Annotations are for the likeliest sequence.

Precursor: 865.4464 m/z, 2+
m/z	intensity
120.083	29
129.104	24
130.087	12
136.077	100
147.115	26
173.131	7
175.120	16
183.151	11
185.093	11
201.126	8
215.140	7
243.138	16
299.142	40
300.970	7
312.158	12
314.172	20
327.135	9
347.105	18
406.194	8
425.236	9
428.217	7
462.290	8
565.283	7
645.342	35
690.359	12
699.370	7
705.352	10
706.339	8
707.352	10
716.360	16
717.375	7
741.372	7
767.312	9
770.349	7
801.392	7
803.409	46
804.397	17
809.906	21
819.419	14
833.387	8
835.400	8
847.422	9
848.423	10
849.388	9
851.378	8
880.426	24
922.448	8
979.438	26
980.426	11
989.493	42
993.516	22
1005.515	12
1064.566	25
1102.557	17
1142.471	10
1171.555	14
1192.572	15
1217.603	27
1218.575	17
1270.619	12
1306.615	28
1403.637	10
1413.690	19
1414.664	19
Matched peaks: y1 +R at 175.120; y6 at 645.342; y7 +A at 716.360; y8 +S at 803.409; y9 +W at 989.493; y10 +L at 1102.557; y11 +D at 1217.603; y13 +PV at 1413.690; y13++ at 707.352; b7 at 741.372; b2-H2O at 185.093; int(PVDL) at 425.236
Candidate: TTNPVDLWSAPSSQAR
Posterior probability: 0.90
Theoretical neutral mass: 1728.8431 Da; Explained intensity: 24%; Bonds covered: 8 of 15; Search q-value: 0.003; Observed mass: 1728.878 Da; Cleavage: one end was not made by the enzyme; Stretches of unproven order: T1-N3, P4-V5, P11-A15

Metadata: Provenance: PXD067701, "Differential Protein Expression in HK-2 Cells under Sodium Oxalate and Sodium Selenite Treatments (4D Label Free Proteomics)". Sample: Homo sapiens. Conditions of this sample: strain: HK-2; material: cells; treatment: sodium oxalate. Digestion of the proteins employed trypsin. The instrument was Q Exactive, and the fragmentation method was HCD.